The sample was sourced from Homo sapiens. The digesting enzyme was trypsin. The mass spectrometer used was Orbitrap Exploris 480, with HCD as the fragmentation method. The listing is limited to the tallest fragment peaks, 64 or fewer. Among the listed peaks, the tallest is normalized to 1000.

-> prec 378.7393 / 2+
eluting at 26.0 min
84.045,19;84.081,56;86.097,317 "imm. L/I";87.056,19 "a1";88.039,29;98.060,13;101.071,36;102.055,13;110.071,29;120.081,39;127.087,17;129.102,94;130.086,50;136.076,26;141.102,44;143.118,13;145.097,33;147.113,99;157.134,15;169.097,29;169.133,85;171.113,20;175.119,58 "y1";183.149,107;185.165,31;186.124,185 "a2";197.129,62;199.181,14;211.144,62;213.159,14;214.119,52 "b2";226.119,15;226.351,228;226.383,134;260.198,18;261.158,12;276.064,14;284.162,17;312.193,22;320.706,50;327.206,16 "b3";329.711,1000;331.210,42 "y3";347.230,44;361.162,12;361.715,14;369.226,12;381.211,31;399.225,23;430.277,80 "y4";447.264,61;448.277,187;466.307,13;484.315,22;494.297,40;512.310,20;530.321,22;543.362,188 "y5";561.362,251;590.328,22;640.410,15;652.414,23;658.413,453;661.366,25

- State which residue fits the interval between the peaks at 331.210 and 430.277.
  The spacing of 99.067 matches valine (V), whose residue mass is 99.068.

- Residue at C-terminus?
  R (arginine).

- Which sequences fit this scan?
  NVLVVGR (95%)

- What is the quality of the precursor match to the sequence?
  That is an error of -1.7 ppm, since the calculated m/z is 378.7400.